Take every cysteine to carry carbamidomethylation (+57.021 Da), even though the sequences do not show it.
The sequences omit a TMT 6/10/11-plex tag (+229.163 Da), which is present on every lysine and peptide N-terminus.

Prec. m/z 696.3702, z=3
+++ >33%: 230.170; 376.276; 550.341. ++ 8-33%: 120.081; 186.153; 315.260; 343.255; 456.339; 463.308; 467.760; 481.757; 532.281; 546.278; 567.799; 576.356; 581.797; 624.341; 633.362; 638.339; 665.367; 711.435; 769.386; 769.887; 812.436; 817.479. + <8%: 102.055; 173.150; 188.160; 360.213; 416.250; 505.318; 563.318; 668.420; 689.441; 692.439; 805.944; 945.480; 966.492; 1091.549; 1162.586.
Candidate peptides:
1) WFRNEEAIFDSSK (confidence 99%)
Modified residues: only the fixed ones
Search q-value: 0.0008
Protein match: Titin (Ttn, A2ASS6)
Residues: 14461-14473
Organism: Mus musculus
Order not shown by the fragments: N4-E5
Peak annotations: 102.055 imm. E | 120.081 imm. F | 230.170 intact tag | 360.213 b3++ | 376.276 y1 | 416.250 b1 | 463.308 y2 | 481.757 b5++ | 546.278 b6++ | 550.341 y3 | 563.318 b2 | 581.797 b7++ | 638.339 b8++ | 665.367 y4 | 769.386 b10++ | 769.887 b10++ M+1 | 812.436 y5 | 945.480 b5-NH3 | 1091.549 b6 | 1162.586 b7

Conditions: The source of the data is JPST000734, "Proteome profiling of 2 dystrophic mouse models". This sample is of Mus musculus origin. Sample conditions: strain: C57BL/6 background; material: tibialis anterior muscle; health: mixed: healthy and Duchenne muscular dystrophy models; time: 16 weeks of age; multiplexed genotypes: wild type, mdx, mdx52 (3 mice each); fraction: IEF fraction 59. The proteins had been digested by trypsin. Peptides were fragmented with HCD and the spectra were recorded on Q Exactive.